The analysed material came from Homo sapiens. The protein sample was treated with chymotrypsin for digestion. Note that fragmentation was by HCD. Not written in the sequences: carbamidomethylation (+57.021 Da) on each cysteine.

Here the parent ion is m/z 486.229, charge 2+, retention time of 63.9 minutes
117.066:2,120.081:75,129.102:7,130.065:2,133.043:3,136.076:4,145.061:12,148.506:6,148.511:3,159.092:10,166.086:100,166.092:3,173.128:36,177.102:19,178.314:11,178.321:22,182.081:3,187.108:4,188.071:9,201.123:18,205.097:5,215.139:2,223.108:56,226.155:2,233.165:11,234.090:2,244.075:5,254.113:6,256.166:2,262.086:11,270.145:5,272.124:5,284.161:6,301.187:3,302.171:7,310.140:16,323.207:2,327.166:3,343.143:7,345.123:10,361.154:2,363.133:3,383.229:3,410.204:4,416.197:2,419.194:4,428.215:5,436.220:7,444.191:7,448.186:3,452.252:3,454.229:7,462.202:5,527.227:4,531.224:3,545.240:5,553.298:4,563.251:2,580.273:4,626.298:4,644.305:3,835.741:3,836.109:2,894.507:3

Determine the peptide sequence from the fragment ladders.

Precursor m/z = 486.229, charge = 2+, neutral mass = 970.443 Da.

With water plus a proton (19.018) as the starting point, the y ladder from the C-terminus reads:
y1 166.086: +147.068 = F
y2 223.108: +57.022 = G
y3 310.140: +87.032 = S
Spacing between the final y ion and MH+: 661.31 = a gap of unknown composition

Series: b; read from: N-terminus; start: a proton (1.007):
b2 201.123: +200.116 = maybe L/I + S, or T + V; order not shown
b3 302.171: +101.048 = T
b4 462.202: +160.031 = C(+57.02)
b5 563.251: +101.049 = T

Given the precursor mass, the b ion at 563.251 and the y ion at 310.140 break bonds that are 99.07 apart: V

So far the sequence reads [200.116 Da]TCTVSGF, with masses in place of the unread parts.

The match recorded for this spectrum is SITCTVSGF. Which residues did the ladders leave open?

Gap 200.116 -> SI (200.116)
Whole peptide: calculated 970.443 Da, measured 970.443.

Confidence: very strong, 99%
Peaks accounted for:
* 166.086 = y1
* 120.081 = imm F
* 223.108 = y2
* 173.128 = a2
* 201.123 = b2
* 310.140 = y3
* 145.061 = int. SG
* 262.086 = int. TC
* 345.123 = int. TCT-H2O
* 444.191 = b4-H2O
* 302.171 = b3
* 343.143 = int. CTV-H2O
* 284.161 = b3-H2O
* 205.097 = y2-H2O
* 545.240 = b5-H2O
* 462.202 = b4
* 244.075 = int. TC-H2O
* 187.108 = int. VS
* 133.043 = imm C(cam)
* 448.186 = int. CTVS
* 644.305 = b6-H2O
* 363.133 = int. TCT
* 563.251 = b5
* 361.154 = int. CTV
* 117.066 = int. SG-CO
* 215.139 = int. IT
* 234.090 = int. TC-CO